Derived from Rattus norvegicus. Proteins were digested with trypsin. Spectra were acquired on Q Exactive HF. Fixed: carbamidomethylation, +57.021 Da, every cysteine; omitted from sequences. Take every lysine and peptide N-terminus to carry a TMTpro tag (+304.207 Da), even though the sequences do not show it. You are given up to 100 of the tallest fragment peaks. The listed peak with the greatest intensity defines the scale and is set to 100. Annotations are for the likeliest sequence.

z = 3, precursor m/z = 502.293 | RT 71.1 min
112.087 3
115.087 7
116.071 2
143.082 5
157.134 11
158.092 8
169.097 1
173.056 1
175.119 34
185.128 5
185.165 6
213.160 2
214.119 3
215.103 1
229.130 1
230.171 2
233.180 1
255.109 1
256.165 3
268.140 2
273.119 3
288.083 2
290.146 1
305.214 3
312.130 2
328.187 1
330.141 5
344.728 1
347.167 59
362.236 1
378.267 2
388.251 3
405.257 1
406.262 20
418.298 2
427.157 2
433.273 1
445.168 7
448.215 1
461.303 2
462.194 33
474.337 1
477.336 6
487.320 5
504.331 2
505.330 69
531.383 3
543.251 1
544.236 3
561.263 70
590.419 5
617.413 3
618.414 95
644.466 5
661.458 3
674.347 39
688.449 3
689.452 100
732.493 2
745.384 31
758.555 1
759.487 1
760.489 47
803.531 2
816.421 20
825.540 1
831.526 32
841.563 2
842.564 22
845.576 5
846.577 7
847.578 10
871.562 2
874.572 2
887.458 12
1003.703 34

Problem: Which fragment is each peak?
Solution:
112.087	imm(R-NH3)
115.087	int AA-CO
143.082	int AA
157.134	int LA-CO
158.092	y1-NH3
173.056	int DG
175.119	y1
185.128	int LA
185.165	int VL-CO
213.160	int VL
214.119	int AAA
215.103	int VD
256.165	int LAA
273.119	y2-NH3
288.083	int DGD
290.146	y2
305.214	intact tag
328.187	int IVD
330.141	y3-NH3
347.167	y3
378.267	a1
406.262	b1
445.168	y4-NH3
462.194	y4
477.336	a2
487.320	b2-H2O
505.330	b2
543.251	y5-H2O
544.236	y5-NH3
561.263	y5
590.419	a3
618.414	b3
661.458	a4
674.347	y6
689.452	b4
732.493	a5
745.384	y7
760.489	b5
803.531	a6
816.421	y8
831.526	b6
887.458	y9

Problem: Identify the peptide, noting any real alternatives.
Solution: TVLAAAIVDGDR
Estimated probability: 99%

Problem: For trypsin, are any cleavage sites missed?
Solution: Zero.

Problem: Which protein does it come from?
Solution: Serine/threonine-protein kinase MRCK beta (Cdc42bpb, Q7TT49), residues 1243 to 1254.

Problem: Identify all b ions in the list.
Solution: b1, b2, b3, b4, b5 and b6.